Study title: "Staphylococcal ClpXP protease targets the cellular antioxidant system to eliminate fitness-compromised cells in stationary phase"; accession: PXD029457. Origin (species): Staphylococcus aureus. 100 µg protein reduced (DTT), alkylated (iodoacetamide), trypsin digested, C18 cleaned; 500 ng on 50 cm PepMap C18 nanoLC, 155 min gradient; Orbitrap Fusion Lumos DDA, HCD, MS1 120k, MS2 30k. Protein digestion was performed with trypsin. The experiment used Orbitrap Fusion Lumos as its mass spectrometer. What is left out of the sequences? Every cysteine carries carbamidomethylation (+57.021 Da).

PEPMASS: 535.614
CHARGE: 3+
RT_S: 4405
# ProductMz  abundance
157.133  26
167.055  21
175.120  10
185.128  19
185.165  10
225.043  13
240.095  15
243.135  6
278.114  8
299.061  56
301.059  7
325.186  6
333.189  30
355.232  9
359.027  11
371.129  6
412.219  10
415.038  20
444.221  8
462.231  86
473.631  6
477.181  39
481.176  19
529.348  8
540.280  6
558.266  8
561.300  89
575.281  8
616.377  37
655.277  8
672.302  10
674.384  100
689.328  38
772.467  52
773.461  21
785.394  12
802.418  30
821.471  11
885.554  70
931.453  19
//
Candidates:
#1 SPINYNLELVESAR | almost certain, 99%
PTMs: none
Chemical formula: C70H113N19O24
Calculated mass: 1603.8206 Da
Share of listed intensity explained: 47%
Backbone bonds with an ion: 9 of 13
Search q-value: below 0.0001
Source protein: Cysteine--tRNA ligase (cysS, Q932G0)
Protein positions: 299-312
Protein's organism: Staphylococcus aureus
Precursor neutral mass: 1603.820 Da
Residues the ladder does not order: S1-N4, S12-A13
Marked peaks: 175.120 y1 | 243.135 int. LE | 278.114 int. NY | 325.186 int. PIN | 333.189 y3 | 412.219 b4 | 444.221 y4-18 | 462.231 y4 | 561.300 y5 | 575.281 b5 | 672.302 b6-17 | 674.384 y6 | 689.328 b6 | 802.418 b7 | 931.453 b8